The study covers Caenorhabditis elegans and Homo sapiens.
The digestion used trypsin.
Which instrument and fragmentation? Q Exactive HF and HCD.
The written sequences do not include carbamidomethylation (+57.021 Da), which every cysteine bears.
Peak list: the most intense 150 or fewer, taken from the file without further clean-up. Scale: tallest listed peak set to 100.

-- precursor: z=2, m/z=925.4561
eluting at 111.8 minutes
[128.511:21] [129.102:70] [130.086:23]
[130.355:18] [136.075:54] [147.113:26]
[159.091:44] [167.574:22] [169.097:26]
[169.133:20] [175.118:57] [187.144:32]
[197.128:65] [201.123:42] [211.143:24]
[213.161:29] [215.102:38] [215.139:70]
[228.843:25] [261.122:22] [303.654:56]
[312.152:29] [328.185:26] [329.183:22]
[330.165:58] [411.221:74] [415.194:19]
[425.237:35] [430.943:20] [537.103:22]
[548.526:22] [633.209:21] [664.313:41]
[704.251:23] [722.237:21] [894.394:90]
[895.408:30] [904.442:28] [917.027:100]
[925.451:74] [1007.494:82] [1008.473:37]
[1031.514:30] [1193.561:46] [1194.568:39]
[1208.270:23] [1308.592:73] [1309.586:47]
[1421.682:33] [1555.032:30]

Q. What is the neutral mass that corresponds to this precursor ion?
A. Evaluating 2 × (m/z − 1.00728) gives 1848.898 Da.

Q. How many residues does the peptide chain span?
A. 16 amino acid residues.

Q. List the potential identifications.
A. VDLTLDWLTETSEEAK
Probability correct: 0.99

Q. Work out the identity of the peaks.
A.
y1-H2O: 129.102
y1-NH3: 130.086
y1: 147.113
imm. W: 159.091
int LT-CO: 187.144
int LT-H2O: 197.128
y2-NH3: 201.123
b2: 215.102
int LT: 215.139
b3: 328.185
y3-H2O: 329.183
y3-NH3: 330.165
b4-H2O: 411.221
int LDW: 415.194
y6: 664.313
y8: 894.394
precursor²⁺: 925.451
y9: 1007.494
y10: 1193.561
y10 iso1: 1194.568
y11: 1308.592
y11 iso1: 1309.586
y12: 1421.682

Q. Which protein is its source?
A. Nuclear autoantigenic sperm protein (NASP, P49321, Homo sapiens), residues 199 to 214.

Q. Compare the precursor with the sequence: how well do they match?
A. We calculate m/z 925.4569, so the error is -0.9 ppm.

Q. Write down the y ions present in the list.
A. y1, y6, y8, y9, y10, y11 and y12.